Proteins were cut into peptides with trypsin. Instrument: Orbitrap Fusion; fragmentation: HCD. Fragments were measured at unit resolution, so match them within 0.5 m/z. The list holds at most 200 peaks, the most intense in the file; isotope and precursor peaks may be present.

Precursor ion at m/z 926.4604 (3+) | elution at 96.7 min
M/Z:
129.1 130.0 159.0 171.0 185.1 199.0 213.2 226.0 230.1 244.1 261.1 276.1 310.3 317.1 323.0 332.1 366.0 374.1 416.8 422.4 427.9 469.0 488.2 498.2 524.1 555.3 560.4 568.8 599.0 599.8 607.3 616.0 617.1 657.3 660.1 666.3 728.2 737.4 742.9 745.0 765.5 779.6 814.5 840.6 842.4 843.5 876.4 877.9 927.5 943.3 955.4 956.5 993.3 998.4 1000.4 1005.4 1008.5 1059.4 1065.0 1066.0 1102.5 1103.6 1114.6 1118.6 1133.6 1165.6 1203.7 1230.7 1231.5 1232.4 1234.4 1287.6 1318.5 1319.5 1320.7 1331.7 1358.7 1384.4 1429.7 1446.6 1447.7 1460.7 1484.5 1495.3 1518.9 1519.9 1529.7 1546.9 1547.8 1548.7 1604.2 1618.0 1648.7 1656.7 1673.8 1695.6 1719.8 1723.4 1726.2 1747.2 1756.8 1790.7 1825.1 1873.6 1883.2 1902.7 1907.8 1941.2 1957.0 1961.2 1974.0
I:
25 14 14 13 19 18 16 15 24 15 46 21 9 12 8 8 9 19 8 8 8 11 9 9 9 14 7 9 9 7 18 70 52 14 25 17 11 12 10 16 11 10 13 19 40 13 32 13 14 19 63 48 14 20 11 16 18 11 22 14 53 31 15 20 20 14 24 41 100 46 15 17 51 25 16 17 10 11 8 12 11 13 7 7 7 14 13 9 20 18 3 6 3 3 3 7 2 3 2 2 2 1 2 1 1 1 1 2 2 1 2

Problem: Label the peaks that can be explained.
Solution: 261.1 = y2+ +NK, 374.1 = y3+ +I, 560.4 = y4+ +W, 876.4 = y7+ +MQG, 1005.4 = y8+ +E, 1231.5 = y10+ +PE, 1318.5 = y11+ +S, 660.1 = y11++, 1446.6 = y12+ +Q, 1547.8 = y13+ +T, 842.4 = b7+, 955.4 = b8+ +L, 1102.5 = b9+ +F, 1230.7 = b10+ +Q, 616.0 = b10++, 1331.7 = b11+ +T, 666.3 = b11++, 129.1 = y1-H2O+, 244.1 = y2-NH3+, 657.3 = b11-H2O++, 877.9 = b15-H2O++, 1529.7 = y13-H2O+ or b13-NH3+, 159.0 = immonium W, 843.5 = b7+ 13C, 956.5 = b8+ 13C, 1103.6 = b9+ 13C, 1232.4 = y10+ 13C, 1319.5 = y11+ 13C, 1447.7 = y12+ 13C, 1548.7 = y13+ 13C

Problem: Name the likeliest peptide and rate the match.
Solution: TADWRVLLFQTQSPEEMQGWINK
How sure: near certain

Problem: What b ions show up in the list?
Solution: b7, b8, b9, b10 and b11.

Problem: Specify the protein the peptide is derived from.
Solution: PH and SEC7 domain-containing protein 3 (Psd3, Q2PFD7), residues 859 to 881.

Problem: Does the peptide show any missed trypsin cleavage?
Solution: 1 left uncut: after R5.

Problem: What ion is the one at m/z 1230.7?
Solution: The m/z 1230.7 peak is b10+, meaning the first 10 residues (TADWRVLLFQ), charge 1+.